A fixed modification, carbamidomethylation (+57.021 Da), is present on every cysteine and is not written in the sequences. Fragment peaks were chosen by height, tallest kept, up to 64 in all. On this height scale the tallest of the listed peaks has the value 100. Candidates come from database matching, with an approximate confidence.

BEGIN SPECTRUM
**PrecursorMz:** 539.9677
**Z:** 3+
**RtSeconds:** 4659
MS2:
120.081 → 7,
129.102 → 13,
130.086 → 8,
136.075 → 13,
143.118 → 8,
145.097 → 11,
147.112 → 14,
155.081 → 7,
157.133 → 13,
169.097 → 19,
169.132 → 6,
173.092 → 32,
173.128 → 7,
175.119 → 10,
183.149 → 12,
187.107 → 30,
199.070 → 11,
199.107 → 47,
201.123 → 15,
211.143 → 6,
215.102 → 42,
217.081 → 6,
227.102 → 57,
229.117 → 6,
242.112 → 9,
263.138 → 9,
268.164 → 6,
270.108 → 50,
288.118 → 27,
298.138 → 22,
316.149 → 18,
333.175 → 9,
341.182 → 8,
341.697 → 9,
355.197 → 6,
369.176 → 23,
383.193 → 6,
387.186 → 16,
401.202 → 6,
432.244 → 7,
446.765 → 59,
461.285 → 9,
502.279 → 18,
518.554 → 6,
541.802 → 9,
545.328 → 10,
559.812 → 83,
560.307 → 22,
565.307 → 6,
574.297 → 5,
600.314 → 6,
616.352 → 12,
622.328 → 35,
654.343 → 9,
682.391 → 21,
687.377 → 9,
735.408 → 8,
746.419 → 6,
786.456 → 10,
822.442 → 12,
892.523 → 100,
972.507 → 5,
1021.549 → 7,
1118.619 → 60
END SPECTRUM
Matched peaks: {"y1-H2O+": 129.102, "y1-NH3+": 130.086, "internal TA-CO": 145.097, "y1+": 147.112, "internal TA-H2O": 155.081, "internal TA": 173.092, "internal IP-CO": 183.149, "a2+": 187.107, "internal DT-H2O": 199.070, "internal PE-CO": 199.107, "internal IP": 211.143, "b2+": 215.102, "internal DT": 217.081, "internal PE": 227.102, "internal DTA-H2O": 270.108, "internal DTA": 288.118, "b3-H2O+": 298.138, "b3+": 316.149, "y3+": 333.175, "y6++": 341.697, "b4-H2O+": 369.176, "b4+": 387.186, "internal DTAI": 401.202, "y4+": 432.244, "y8++": 446.765, "internal PLHL": 461.285, "y9-H2O++": 502.279, "y5+": 545.328, "y10++": 559.812, "internal PEPLH": 574.297, "y11++": 616.352, "y6+": 682.391, "internal PEPLHL": 687.377, "y8+": 892.523, "y10+": 1118.619}
Shortlist:
1. VDTAIPEPLHLVGEK (0.99)
PTMs: none | Calculated monoisotopic mass: 1616.8774 Da | Precursor mass error: +2.4 ppm | Explained intensity: 75% | Bonds covered: 10 of 14 | Neutral mass: 1616.881 Da

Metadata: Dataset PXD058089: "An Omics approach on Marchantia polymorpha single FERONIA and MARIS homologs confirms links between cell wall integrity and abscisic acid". The biological material was derived from Marchantia polymorpha. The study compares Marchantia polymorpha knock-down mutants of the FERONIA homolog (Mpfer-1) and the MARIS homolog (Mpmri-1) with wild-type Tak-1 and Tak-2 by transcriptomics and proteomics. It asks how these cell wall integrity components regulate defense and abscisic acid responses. Protease used: trypsin. Data were collected with HCD fragmentation on Q Exactive Plus.